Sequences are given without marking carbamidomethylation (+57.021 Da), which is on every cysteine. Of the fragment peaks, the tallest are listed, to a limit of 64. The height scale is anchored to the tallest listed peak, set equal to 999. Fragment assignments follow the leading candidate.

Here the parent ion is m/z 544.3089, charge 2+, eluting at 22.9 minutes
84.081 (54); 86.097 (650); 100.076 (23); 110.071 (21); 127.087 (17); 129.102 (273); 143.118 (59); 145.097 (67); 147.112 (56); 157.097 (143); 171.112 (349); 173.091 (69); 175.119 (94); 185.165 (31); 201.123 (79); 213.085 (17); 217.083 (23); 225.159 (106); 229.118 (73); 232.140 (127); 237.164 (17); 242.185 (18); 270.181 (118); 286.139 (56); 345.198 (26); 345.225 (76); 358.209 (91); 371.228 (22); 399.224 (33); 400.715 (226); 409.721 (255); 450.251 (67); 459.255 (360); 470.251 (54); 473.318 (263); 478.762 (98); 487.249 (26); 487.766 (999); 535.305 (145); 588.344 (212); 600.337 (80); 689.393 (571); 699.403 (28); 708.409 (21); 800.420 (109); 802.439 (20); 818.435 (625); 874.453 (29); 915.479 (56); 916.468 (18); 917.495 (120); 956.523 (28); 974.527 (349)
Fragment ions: 175.119 y(1), 232.140 y(2), 345.225 y(3), 473.318 y(4), 588.344 y(5), 689.393 y(6), 345.198 y(6) 2+, 818.435 y(7), 409.721 y(7) 2+, 917.495 y(8), 459.255 y(8) 2+, 974.527 y(9), 487.766 y(9) 2+, 171.112 b(2), 270.181 b(3), 399.224 b(4), 800.420 y(7)-H2O, 400.715 y(7)-H2O 2+, 450.251 y(8)-H2O 2+, 956.523 y(9)-H2O, 478.762 y(9)-H2O 2+, 143.118 a(2), 242.185 a(3), 371.228 a(4), 535.305 prec-H2O 2+, 129.102 int. GV-CO, 157.097 int. GV, 201.123 int. VE-CO, 217.083 int. TD, 229.118 int. VE, 286.139 int. GVE, 84.081 imm. K-NH3, 86.097 imm. L/I
Candidate: IGVETDKIGR (confidence 0.70); else IGVETDKLGR (confidence 0.25)

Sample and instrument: The digest was prepared with trypsin. The mass spectrometer was Q Exactive HF.